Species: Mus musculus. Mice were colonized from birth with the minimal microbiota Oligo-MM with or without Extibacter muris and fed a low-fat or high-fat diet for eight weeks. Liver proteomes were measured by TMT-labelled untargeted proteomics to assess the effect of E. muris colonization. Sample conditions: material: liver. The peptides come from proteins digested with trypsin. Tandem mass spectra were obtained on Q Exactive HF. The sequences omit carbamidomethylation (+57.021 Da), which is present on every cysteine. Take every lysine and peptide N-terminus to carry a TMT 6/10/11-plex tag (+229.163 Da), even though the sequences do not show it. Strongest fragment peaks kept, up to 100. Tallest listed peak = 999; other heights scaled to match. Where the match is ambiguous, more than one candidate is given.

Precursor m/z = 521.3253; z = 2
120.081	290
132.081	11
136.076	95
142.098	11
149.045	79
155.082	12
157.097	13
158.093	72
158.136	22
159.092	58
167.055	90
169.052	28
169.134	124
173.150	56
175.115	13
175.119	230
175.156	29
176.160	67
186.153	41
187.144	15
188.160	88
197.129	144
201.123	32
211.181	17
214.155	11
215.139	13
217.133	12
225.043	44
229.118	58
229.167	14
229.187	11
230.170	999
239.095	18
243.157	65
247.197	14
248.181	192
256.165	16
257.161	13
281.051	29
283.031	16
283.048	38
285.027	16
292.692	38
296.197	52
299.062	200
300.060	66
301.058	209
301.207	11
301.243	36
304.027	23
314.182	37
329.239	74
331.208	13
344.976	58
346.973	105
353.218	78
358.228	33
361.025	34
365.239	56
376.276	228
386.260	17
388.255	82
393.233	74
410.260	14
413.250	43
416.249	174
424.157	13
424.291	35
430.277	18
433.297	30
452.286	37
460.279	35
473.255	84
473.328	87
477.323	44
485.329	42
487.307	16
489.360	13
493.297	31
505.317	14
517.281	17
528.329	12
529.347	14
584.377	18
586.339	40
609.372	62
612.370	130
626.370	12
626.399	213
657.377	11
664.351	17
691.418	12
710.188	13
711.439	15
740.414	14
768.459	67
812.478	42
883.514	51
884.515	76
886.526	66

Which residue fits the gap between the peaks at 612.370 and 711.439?
gap=99.069; residue=valine (V); residue mass=99.068

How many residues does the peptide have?
The peptide is 7 residues long.

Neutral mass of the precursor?
The value is 1040.636 Da, the product of (m/z − 1.00728) and 2.

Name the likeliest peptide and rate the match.
1. WPVVGVR (99%)

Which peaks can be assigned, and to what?
y1 175.119; y3 331.208; y4 430.277; y5 529.347; y6 626.399; b1 416.249; b3 612.370; b4 711.439; b5 768.459; y1-NH3 158.093; y2-NH3 257.161; y3-NH3 314.182; y4-NH3 413.250; y6-NH3 609.372; a1 388.255; a3 584.377; imm(W) 159.092; tag ion 230.170

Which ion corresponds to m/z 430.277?
The ion y4 accounts for m/z 430.277: the last 4 residues (VGVR), charge 1+.

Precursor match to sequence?
By calculation the m/z is 521.3240, which means an error of +2.5 ppm.

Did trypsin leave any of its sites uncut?
Zero missed sites.